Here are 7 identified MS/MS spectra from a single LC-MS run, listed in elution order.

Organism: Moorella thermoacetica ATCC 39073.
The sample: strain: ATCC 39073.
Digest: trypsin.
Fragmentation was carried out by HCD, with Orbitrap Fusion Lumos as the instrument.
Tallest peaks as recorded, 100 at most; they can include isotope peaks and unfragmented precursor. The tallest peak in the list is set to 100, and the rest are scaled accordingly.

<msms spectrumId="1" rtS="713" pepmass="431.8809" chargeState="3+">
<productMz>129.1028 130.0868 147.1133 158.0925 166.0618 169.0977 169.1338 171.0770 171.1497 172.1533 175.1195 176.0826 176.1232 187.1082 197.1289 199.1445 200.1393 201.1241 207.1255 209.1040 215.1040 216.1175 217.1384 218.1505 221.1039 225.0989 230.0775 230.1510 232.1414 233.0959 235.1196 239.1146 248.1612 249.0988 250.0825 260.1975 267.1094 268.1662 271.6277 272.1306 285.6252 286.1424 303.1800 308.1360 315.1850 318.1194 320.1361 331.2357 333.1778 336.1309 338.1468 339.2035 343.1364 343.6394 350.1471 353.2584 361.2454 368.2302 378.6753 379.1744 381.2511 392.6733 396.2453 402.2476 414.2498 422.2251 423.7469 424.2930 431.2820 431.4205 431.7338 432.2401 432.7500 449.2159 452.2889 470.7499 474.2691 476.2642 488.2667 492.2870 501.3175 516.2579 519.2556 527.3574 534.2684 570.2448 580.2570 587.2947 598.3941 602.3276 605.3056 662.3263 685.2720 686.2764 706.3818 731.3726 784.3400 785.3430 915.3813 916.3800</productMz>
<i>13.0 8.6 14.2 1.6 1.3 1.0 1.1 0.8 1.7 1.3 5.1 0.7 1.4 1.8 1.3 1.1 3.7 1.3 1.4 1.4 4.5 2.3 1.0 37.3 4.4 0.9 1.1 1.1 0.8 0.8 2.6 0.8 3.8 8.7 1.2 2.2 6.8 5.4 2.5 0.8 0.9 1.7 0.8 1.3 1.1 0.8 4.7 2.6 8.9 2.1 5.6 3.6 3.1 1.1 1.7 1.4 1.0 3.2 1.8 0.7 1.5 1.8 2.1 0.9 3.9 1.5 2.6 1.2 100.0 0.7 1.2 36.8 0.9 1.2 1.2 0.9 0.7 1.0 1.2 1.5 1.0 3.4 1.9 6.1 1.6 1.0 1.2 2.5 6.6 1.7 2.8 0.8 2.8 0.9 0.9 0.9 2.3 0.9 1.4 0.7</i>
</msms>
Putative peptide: ESHPHDVMITK
Probability correct: 0.85
Close rivals: EHSPHDVMITK, 0.15
The peaks leave doubt about the order of one residue pair.
Matched intensity: 16%
Bond coverage: 7 of 10
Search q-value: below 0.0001
Order not shown by the fragments: E1-H3, D6-V7
Ion assignments for the first candidate:
147.1133,y1
129.1028,y1-H2O
130.0868,y1-NH3
248.1612,y2
343.1364,b6-H2O^2+
685.2720,b6-H2O
784.3400,b7-H2O
336.1309,b3-H2O
392.6733,b7-H2O^2+
422.2251,y7^2+
492.2870,y4
915.3813,b8-H2O
230.1510,y2-H2O
343.6394,b6-H2O^2+ isotope
570.2448,b5-H2O
361.2454,y3
706.3818,y6
285.6252,b5-H2O^2+
470.7499,y8^2+
785.3430,b7-H2O isotope
686.2764,b6-H2O isotope
916.3800,b8-H2O isotope
Likely interfering peptide: EHAPVAIK (2+), giving y2 260.1975, b2 267.1094, y3 331.2357, b3 338.1468, y5 527.3574, b5 534.2684, y6 598.3941, b6 605.3056

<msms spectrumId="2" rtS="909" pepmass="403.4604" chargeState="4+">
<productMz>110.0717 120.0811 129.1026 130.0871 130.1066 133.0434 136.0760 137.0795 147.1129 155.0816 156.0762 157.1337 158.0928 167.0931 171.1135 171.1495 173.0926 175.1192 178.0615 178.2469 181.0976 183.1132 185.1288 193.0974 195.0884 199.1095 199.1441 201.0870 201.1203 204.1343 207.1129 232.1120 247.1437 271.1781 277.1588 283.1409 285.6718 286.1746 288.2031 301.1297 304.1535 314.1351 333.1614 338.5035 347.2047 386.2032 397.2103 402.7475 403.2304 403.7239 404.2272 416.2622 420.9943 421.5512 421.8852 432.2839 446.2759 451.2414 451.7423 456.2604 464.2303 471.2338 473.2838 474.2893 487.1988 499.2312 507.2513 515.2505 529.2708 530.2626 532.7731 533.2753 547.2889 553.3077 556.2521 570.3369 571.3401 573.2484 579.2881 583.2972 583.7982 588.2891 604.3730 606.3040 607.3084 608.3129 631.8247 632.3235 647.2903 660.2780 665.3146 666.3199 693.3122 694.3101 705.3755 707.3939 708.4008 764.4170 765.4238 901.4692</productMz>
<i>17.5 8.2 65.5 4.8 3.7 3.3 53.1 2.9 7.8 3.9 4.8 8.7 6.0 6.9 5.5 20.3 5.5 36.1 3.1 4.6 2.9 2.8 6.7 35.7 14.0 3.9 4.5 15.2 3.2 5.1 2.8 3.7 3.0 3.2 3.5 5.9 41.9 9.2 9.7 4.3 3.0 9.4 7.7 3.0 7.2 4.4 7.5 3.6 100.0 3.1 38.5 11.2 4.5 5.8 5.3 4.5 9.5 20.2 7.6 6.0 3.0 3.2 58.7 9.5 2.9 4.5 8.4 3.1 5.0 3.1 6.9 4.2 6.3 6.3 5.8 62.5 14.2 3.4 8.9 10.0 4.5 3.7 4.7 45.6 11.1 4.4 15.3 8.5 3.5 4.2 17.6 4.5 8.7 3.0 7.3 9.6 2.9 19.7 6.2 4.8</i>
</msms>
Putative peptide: GYKPTYHGHPGQLR
Probability correct: 0.99
Matched intensity: 53%
Bond coverage: 11 of 13
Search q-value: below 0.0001
Protein: Acetolactate synthase (Moth_2256, Q2RG96)
Order not shown by the fragments: G1-K3
Ion assignments:
570.3369,y5
473.2838,y4
136.0760,immonium Y
285.6718,y5^2+
175.1192,y1
193.0974,a2
451.2414,y8^2+
764.4170,y7
110.0717,immonium H
631.8247,y11^2+
571.3401,y5 isotope
195.0884,HG internal
416.2622,y3
583.2972,y10^2+
288.2031,y2
707.3939,y6
474.2893,y4 isotope
286.1746,y5^2+ isotope
693.3122,PTYHGH internal
632.3235,y11^2+ isotope
451.7423,y8^2+ isotope
167.0931,HG-CO internal
532.7731,y9^2+
553.3077,y5-NH3
547.2889,b5
765.4238,y7 isotope
456.2604,y4-NH3
158.0928,y1-NH3
283.1409,b7^3+
556.2521,PTYHG internal
421.5512,y11^3+
171.1135,PT-CO internal
421.8852,y11^3+ isotope
901.4692,y8
499.2312,PTYH internal
583.7982,y10^2+ isotope
301.1297,YH internal
533.2753,y9^2+ isotope
155.0816,PG internal
199.1095,PT internal
277.1588,y5-NH3^2+
271.1781,y2-NH3
530.2626,b5-NH3
694.3101,PTYHGH internal isotope
708.4008,y6 isotope
137.0795,immonium Y isotope
181.0976,PT-H2O internal

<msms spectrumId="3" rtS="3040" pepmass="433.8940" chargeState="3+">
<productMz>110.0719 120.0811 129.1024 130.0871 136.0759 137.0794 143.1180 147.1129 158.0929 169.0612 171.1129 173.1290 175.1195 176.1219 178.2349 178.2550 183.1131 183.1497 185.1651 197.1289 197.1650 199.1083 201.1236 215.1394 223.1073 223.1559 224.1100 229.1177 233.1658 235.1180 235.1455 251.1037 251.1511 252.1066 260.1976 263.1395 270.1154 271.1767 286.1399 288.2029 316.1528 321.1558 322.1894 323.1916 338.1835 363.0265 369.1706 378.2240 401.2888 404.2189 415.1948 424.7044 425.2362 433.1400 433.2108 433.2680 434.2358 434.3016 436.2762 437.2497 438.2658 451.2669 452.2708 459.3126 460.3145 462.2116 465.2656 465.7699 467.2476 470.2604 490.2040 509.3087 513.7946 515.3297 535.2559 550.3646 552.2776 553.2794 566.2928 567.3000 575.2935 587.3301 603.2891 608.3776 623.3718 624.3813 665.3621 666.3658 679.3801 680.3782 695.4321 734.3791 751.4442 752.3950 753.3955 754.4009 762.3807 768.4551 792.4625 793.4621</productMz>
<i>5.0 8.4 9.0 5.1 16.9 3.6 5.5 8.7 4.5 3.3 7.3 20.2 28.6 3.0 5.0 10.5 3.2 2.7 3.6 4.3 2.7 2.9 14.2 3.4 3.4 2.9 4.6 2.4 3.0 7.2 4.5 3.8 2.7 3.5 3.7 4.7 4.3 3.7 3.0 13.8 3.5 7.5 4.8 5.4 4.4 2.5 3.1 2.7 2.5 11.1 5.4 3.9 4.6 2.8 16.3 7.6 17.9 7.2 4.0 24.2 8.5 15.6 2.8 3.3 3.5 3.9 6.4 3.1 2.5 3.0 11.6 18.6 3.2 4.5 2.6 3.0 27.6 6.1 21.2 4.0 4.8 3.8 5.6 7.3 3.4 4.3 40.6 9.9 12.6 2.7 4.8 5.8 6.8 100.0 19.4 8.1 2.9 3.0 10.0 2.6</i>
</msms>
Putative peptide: EGSPHIIDYIR
Probability correct: 0.99
Matched intensity: 23%
Bond coverage: 8 of 10
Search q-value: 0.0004
Order not shown by the fragments: E1-S3
Ion assignments:
175.1195,y1
566.2928,y4
136.0759,immonium Y
451.2669,y3
288.2029,y2
679.3801,y5
490.2040,b5-H2O
792.4625,y6
465.2656,y7^2+
734.3791,b7
603.2891,b6-H2O
110.0719,immonium H
158.0929,y1-NH3
567.3000,y4 isotope
271.1767,y2-NH3
137.0794,immonium Y isotope
169.0612,b2-H2O
513.7946,y8^2+
465.7699,y7^2+ isotope
176.1219,y1 isotope
452.2708,y3 isotope
680.3782,y5 isotope
793.4621,y6 isotope
Likely interfering peptide: ISLDVYR (2+), giving b2 201.1236, y2 338.1835, y3 437.2497, y4 552.2776, y5 665.3621, y6 752.3950

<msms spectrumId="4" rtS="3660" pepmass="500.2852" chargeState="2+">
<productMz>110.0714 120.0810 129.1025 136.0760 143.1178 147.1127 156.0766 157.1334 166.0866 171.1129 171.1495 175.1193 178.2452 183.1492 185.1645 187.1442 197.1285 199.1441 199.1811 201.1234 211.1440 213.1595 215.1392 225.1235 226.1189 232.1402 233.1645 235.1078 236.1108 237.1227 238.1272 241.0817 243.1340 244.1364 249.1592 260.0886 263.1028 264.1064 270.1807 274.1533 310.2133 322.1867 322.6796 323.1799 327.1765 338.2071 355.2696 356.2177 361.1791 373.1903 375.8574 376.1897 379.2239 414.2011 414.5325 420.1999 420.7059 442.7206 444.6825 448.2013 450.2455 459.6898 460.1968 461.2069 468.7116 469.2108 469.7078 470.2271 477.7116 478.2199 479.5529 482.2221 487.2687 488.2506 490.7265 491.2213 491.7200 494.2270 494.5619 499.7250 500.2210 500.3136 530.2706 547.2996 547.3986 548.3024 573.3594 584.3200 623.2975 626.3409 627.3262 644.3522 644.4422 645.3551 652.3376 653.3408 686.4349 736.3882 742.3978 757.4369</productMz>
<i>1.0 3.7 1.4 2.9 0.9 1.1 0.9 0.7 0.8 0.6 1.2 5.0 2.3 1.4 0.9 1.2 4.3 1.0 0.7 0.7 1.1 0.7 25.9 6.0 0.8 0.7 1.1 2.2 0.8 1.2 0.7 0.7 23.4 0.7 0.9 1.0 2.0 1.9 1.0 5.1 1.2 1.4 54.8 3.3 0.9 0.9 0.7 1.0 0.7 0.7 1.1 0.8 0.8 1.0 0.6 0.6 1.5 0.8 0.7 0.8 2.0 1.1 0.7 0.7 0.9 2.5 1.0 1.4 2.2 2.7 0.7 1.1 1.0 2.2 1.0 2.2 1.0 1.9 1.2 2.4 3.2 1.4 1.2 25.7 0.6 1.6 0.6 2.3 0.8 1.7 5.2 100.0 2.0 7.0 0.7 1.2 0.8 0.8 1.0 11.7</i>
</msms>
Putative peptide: ELIPPQFR
Probability correct: 0.99
Matched intensity: 76%
Bond coverage: 6 of 7
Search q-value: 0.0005
Protein: Nitrite and sulphite reductase 4Fe-4S region (Moth_1969, Q2RH22)
Order not shown by the fragments: E1-L2
Ion assignments:
644.3522,y5
322.6796,y5^2+
215.1392,a2
547.2996,y4
243.1340,b2
757.4369,y6
645.3551,y5 isotope
225.1235,b2-H2O
627.3262,y5-NH3
274.1533,y4^2+
175.1193,y1
120.0810,immonium F
323.1799,y5^2+ isotope
450.2455,y3
548.3024,y4 isotope
183.1492,IP-CO internal
322.1867,y2
530.2706,y4-NH3
211.1440,IP internal
356.2177,b3
338.2071,b3-H2O
226.1189,PQ internal
379.2239,y6^2+
244.1364,b2 isotope
373.1903,PQF internal

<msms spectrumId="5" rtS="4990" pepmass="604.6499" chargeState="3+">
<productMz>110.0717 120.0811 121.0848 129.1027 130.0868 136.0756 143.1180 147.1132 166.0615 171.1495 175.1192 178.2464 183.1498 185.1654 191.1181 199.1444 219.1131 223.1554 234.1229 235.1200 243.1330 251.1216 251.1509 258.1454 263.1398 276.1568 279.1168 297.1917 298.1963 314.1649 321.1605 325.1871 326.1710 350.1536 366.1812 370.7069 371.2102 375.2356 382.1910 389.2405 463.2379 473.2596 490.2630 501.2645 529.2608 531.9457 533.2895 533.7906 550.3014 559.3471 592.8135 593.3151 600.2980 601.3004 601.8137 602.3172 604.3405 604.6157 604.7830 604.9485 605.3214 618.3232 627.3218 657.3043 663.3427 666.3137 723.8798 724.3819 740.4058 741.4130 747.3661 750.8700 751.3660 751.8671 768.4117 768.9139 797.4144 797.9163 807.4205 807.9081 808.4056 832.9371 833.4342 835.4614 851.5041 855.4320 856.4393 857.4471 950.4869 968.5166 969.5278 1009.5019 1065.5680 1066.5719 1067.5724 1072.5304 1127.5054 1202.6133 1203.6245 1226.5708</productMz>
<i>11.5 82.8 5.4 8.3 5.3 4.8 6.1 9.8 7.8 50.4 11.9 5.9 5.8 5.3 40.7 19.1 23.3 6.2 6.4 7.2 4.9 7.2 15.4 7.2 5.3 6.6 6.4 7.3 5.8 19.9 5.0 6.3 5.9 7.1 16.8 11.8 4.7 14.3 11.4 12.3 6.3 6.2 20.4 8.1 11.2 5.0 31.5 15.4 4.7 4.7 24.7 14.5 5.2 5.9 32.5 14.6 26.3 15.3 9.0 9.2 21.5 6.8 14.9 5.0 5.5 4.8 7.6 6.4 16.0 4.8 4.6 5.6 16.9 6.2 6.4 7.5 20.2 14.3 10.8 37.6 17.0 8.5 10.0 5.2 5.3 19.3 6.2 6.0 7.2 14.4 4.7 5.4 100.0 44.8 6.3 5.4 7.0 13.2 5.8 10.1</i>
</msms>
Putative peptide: FAFMIHPLDIHDVTR
Probability correct: 0.99
Matched intensity: 61%
Bond coverage: 12 of 14
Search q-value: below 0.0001
Order not shown by the fragments: M4-I5, V13-T14
Ion assignments:
1065.5680,y9
120.0811,immonium F
1066.5719,y9 isotope
191.1181,a2
601.8137,y10^2+
533.2895,y9^2+
592.8135,y10-H2O^2+
219.1131,b2
490.2630,y4
797.4144,y13^2+
314.1649,y5^2+
855.4320,y7
366.1812,b3
740.4058,y6
533.7906,y9^2+ isotope
251.1509,IH internal
627.3218,y5
602.3172,y10^2+ isotope
593.3151,y10-H2O^2+ isotope
968.5166,y8
375.2356,y3
797.9163,y13^2+ isotope
175.1192,y1
370.7069,y6^2+
110.0717,immonium H
382.1910,MIH internal
529.2608,FMIH internal
833.4342,y14^2+ isotope
832.9371,y14^2+
723.8798,y12^2+
235.1200,HP internal
251.1216,FM-CO internal
350.1536,AFM internal
724.3819,y12^2+ isotope
279.1168,FM internal
1067.5724,y9 2nd isotope
463.2379,AFMI internal
856.4393,y7 isotope
223.1554,IH-CO internal
857.4471,y7 2nd isotope
326.1710,PLD internal
121.0848,immonium F isotope
1072.5304,b9
531.9457,y13^3+
741.4130,y6 isotope
969.5278,y8 isotope
371.2102,y6^2+ isotope
747.3661,b6

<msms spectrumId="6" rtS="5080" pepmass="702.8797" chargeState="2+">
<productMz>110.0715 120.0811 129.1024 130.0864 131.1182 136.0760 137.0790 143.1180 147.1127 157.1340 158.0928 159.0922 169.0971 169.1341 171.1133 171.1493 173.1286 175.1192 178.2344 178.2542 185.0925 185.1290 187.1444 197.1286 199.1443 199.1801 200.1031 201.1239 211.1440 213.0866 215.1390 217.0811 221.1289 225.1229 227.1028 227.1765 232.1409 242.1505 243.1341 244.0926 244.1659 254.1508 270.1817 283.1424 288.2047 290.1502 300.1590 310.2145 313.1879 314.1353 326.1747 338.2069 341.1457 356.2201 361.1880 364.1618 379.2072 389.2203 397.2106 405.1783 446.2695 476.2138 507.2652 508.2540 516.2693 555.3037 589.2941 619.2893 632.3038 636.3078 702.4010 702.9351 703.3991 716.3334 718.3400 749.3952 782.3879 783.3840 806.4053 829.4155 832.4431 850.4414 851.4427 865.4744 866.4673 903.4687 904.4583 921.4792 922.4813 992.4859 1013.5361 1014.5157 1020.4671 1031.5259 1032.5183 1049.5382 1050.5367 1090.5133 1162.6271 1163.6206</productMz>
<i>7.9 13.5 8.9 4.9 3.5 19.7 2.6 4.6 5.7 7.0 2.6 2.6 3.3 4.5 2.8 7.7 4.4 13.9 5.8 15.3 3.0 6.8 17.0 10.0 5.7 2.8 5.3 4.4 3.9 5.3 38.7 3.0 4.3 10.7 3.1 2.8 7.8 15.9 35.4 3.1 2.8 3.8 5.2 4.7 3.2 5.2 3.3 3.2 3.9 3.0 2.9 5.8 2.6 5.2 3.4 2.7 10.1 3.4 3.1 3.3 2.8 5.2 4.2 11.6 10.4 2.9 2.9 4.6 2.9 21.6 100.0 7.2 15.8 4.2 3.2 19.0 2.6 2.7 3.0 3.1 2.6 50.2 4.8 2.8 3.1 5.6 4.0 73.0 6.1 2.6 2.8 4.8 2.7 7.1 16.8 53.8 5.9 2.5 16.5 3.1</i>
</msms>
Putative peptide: ELIQATIQEFGR
Probability correct: 0.99
Matched intensity: 54%
Bond coverage: 10 of 11
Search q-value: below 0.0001
Order not shown by the fragments: E1-L2
Ion assignments:
921.4792,y8
1049.5382,y9
850.4414,y7
215.1390,a2
243.1341,b2
636.3078,y5
749.3952,y6
1032.5183,y9-NH3
1162.6271,y10
242.1505,IQ internal
175.1192,y1
120.0811,immonium F
508.2540,y4
225.1229,b2-H2O
516.2693,y9-H2O^2+
379.2072,y3
232.1409,y2
1031.5259,y9-H2O
922.4813,y8 isotope
1050.5367,y9 isotope
338.2069,b3-H2O
903.4687,y8-H2O
200.1031,QA internal
356.2201,b3
851.4427,y7 isotope
619.2893,y5-NH3
904.4583,y8-NH3
313.1879,IQA internal
405.1783,QEF internal
1163.6206,y10 isotope
199.1801,LI-CO internal
227.1765,LI internal
832.4431,y7-H2O
158.0928,y1-NH3

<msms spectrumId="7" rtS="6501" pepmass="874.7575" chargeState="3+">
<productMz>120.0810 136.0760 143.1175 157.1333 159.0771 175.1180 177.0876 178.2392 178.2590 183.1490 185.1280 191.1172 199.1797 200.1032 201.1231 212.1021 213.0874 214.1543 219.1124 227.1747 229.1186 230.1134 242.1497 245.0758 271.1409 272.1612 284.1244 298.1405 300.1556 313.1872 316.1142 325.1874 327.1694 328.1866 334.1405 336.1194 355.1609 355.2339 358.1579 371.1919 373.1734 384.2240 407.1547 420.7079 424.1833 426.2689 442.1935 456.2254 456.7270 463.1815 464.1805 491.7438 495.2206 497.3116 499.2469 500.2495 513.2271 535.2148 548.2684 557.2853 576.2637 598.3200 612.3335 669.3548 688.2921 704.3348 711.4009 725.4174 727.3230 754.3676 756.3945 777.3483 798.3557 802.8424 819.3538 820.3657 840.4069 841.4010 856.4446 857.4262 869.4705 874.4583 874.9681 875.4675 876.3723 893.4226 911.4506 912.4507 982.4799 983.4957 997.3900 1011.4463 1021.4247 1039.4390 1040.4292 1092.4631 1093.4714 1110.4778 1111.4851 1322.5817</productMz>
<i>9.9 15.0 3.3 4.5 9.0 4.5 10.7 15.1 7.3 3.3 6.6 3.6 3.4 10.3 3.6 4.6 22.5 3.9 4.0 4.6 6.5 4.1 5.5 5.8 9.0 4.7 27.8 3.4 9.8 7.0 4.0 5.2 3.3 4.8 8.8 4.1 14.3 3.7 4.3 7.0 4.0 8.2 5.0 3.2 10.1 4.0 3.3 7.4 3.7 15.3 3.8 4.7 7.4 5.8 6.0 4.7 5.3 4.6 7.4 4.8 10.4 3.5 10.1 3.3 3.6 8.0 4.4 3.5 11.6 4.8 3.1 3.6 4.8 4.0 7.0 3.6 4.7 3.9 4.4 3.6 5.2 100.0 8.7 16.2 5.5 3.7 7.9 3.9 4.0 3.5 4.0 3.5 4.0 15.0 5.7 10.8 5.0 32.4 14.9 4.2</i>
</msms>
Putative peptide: FADEIGADGYAPDAASAVDLAAQLLAS
Probability correct: 0.90
Matched intensity: 44%
Bond coverage: 10 of 26
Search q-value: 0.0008
Protein: Corrinoid methyltransferase, Methanosarcina species (Moth_2116, Q2RGN1)
Order not shown by the fragments: F1-A2, G6-A7, P12-L25, A26-S27
Ion assignments:
1110.4778,b11
284.1244,APD internal
463.1815,b4
136.0760,immonium Y
1039.4390,b10
1111.4851,b11 isotope
355.1609,APDA internal
1092.4631,b11-H2O
177.0876,y2
576.2637,b5
120.0810,immonium F
300.1556,EIG internal
271.1409,AAQ internal
159.0771,y2-H2O
334.1405,b3
384.2240,LAAQ internal
704.3348,b7
548.2684,a5
313.1872,AQL internal
371.1919,EIGA internal
819.3538,b8
876.3723,b9
242.1497,IGA internal
407.1547,ADGY internal
1093.4714,b11-H2O isotope
328.1866,VDL internal
272.1612,y3-H2O
212.1021,AAS-H2O internal
336.1194,DGY internal
230.1134,AAS internal
373.1734,SAVD internal
426.2689,AQLL internal
1021.4247,b10-H2O
219.1124,b2
316.1142,ADE internal
464.1805,b4 isotope
355.2339,QLL internal
191.1172,a2
1011.4463,a10
442.1935,PDAAS internal